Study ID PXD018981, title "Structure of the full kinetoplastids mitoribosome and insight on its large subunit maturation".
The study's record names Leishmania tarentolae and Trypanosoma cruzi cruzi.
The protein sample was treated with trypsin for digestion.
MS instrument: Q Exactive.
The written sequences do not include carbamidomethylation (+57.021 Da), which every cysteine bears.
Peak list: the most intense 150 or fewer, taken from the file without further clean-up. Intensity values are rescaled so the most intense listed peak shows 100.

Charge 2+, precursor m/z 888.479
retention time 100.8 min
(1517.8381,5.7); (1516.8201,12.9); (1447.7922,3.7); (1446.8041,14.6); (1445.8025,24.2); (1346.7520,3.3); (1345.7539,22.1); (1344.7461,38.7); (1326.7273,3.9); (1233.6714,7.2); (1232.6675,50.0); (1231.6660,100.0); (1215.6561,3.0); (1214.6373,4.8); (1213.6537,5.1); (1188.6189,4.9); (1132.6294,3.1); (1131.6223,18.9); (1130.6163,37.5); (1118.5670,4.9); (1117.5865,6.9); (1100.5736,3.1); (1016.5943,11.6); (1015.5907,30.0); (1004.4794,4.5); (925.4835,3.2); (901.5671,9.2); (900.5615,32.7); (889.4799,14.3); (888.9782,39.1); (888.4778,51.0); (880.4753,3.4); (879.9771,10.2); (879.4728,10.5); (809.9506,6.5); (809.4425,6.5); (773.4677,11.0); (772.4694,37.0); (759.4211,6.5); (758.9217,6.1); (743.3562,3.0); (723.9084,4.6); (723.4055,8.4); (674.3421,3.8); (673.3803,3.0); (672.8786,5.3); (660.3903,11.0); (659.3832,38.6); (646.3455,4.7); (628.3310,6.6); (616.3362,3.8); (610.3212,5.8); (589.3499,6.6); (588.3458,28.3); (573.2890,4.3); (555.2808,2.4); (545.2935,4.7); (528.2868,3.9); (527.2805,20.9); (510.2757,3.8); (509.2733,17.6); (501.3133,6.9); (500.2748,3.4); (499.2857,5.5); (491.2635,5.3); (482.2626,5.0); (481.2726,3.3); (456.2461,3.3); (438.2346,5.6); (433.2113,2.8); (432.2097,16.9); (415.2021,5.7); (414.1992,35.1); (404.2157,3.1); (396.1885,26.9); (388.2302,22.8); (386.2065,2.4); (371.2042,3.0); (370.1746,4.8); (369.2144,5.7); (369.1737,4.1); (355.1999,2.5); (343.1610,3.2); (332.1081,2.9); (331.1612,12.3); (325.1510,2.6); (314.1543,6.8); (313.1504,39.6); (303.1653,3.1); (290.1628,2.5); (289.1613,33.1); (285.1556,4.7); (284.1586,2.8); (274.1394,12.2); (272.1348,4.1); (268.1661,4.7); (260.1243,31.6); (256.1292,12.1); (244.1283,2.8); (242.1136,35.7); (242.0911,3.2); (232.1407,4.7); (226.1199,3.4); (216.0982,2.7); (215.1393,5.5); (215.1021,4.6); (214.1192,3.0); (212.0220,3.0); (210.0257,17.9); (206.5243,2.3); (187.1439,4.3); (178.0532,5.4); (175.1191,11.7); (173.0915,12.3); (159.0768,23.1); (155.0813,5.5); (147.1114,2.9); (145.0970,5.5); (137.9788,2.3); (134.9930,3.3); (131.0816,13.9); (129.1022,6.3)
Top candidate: SATATLTDDKLASIVGGR 99%
Modified residues: none
Calculated monoisotopic mass: 1774.9425 Da
Matched intensity: 84%
Order not shown by the fragments: S1-A2
Assignments: 175.1191 [y1], 232.1407 [y2], 289.1613 [y3], 388.2302 [y4], 501.3133 [y5], 588.3458 [y6], 659.3832 [y7], 772.4694 [y8], 900.5615 [y9], 1015.5907 [y10], 1130.6163 [y11], 1231.6660 [y12], 616.3362 [y12^2], 1344.7461 [y13], 672.8786 [y13^2], 1445.8025 [y14], 723.4055 [y14^2], 1516.8201 [y15], 758.9217 [y15^2], 809.4425 [y16^2], 159.0768 [b2], 260.1243 [b3], 331.1612 [b4], 432.2097 [b5], 545.2935 [b6], 646.3455 [b7], 1188.6189 [b12], 272.1348 [y3-NH3], 371.2042 [y4-NH3], 1213.6537 [y12-H2O], 1214.6373 [y12-NH3], 1326.7273 [y13-H2O], 242.1136 [b3-H2O], 313.1504 [b4-H2O], 414.1992 [b5-H2O], 527.2805 [b6-H2O], 628.3310 [b7-H2O], 743.3562 [b8-H2O], 131.0816 [a2], 303.1653 [a4], 404.2157 [a5], 879.4728 [parent-H2O^2], 888.4778 [parent^2], 145.0970 [AT-CO internal], 155.0813 [AT-H2O internal], 173.0915 [AT internal], 187.1439 [TL-CO internal], 214.1192 [VGG internal], 215.1393 [TL internal], 244.1283 [DK internal], 256.1292 [TAT-H2O internal], 274.1394 [TAT internal], 332.1081 [TDD internal], 290.1628 [y3 isotope], 314.1543 [b4-H2O isotope], 415.2021 [b5-H2O isotope], 433.2113 [b5 isotope], 528.2868 [b6-H2O isotope], 589.3499 [y6 isotope], 660.3903 [y7 isotope], 673.3803 [y13^2 isotope], 723.9084 [y14^2 isotope], 759.4211 [y15^2 isotope], 773.4677 [y8 isotope], 809.9506 [y16^2 isotope], 879.9771 [parent-H2O^2 isotope], 880.4753 [parent-H2O^2 2nd isotope], 888.9782 [parent^2 isotope], 889.4799 [parent^2 2nd isotope], 901.5671 [y9 isotope], 1016.5943 [y10 isotope], 1131.6223 [y11 isotope], 1132.6294 [y11 2nd isotope], 1232.6675 [y12 isotope], 1233.6714 [y12 2nd isotope], 1345.7539 [y13 isotope], 1346.7520 [y13 2nd isotope], 1446.8041 [y14 isotope]